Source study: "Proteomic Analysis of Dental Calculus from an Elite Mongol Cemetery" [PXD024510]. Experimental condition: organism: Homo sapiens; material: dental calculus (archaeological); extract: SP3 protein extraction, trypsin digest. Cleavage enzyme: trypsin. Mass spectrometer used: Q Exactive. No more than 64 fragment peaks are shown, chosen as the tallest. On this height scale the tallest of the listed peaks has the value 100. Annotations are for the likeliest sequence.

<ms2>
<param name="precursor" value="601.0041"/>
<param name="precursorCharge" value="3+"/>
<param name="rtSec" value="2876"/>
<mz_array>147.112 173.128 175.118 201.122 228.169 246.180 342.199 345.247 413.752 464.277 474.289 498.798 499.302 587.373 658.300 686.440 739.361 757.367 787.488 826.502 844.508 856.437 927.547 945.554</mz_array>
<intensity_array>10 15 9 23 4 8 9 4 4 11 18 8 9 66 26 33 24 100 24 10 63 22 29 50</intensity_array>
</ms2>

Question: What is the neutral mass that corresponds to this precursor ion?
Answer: Computed: 1799.990 Da. Method: (m/z − 1.00728) × 3.

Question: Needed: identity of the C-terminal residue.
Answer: That is lysine (K).

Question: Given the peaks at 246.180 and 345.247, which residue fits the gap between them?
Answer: The gap amounts to 99.067; the matching residue is valine (V) at residue mass 99.068.

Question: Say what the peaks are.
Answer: 147.112 y1; 173.128 y3 2+; 201.122 internal VT; 228.169 b2; 246.180 y2; 342.199 internal VIE; 345.247 y3; 413.752 y8-H2O 2+; 464.277 y9-H2O 2+; 474.289 y4; 587.373 y5; 658.300 b6; 686.440 y6; 739.361 b7-H2O; 757.367 b7; 787.488 y7; 826.502 y8-H2O; 844.508 y8; 856.437 b8; 927.547 y9-H2O; 945.554 y9

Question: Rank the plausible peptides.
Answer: VKEEDGVVTGTVIEVVK
Match confidence: 99%
Other candidates: none found

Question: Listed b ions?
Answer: b2, b6, b7 and b8.